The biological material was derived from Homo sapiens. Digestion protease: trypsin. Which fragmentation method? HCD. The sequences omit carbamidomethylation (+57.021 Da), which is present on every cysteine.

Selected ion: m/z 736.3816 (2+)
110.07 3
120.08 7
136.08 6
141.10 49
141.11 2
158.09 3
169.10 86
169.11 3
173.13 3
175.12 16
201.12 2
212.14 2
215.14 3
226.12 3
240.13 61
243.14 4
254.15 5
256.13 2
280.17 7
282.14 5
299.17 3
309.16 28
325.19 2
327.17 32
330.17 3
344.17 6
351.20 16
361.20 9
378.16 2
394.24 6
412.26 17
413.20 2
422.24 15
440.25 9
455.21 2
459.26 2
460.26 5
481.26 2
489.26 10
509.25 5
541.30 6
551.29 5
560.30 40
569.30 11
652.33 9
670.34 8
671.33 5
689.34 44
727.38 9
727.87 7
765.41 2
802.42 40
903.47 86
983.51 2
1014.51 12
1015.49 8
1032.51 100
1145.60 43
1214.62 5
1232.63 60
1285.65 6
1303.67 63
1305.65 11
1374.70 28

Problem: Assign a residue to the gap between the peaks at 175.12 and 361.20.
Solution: The gap comes to 186.08. The residue that fits is tryptophan (W), residue mass 186.08.

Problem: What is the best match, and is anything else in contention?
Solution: PAASLETLEAQWR
Reliability: 99%

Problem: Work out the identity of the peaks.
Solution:
ion	m/z
y1	175.12
y2	361.20
y3	489.26
y4	560.30
y5	689.34
y6	802.42
y7	903.47
y8	1032.51
y9	1145.60
y10	1232.63
y11	1303.67
y11^2	652.33
y12	1374.70
b2	169.10
b3	240.13
b4	327.17
b5	440.25
b6	569.30
b7	670.34
b10	983.51
y1-NH3	158.09
y2-NH3	344.17
y5-H2O	671.33
y8-H2O	1014.51
y8-NH3	1015.49
y10-H2O	1214.62
y11-H2O	1285.65
b4-H2O	309.16
b5-H2O	422.24
b6-H2O	551.29
b8-H2O	765.41
a2	141.10
a3	212.14
a4	299.17
a5	412.26
a6	541.30
parent-H2O^2	727.38
parent-NH3^2	727.87
int SL-CO	173.13
int SL	201.12
int TL	215.14
int LE	243.14
int SLE	330.17

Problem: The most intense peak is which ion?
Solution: You are looking at y8 at m/z 1032.51, which corresponds to the last 8 residues (ETLEAQWR), charge 1+.

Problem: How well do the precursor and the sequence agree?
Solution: The expected m/z is 736.3806, making the error +1.3 ppm.

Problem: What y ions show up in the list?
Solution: y1, y2, y3, y4, y5, y6, y7, y8, y9, y10, y11 and y12.